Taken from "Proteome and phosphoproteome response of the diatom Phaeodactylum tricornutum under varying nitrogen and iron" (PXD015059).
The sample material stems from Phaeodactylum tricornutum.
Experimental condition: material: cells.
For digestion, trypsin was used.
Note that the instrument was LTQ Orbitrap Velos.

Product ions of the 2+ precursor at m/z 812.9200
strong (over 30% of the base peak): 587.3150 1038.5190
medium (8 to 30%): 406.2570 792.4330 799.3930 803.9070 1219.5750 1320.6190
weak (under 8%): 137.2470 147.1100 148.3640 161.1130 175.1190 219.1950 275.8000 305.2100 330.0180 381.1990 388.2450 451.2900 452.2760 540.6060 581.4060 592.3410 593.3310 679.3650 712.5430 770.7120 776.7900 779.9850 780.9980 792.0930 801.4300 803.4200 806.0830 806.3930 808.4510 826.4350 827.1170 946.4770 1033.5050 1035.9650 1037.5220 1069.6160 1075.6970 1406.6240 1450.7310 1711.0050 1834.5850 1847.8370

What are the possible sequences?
{"[+304.2054]-TWSFPN[+0.9840]PSVER": 0.99}

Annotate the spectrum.
175.1190 → y1 +R
587.3150 → y5
799.3930 → y7 +PN[+0.9840]
946.4770 → y8 +F
1033.5050 → y9 +S
1219.5750 → y10 +W
406.2570 → b1 +[+304.2054]-T
592.3410 → b2 +W
679.3650 → b3 +S
826.4350 → b4 +F
1038.5190 → b6 +PN[+0.9840]
1450.7310 → b10
803.9070 → prec-H2O^2+
305.2100 → intact tag

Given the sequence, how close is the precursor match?
The error is +3.4 ppm, given a calculated m/z of 812.9173.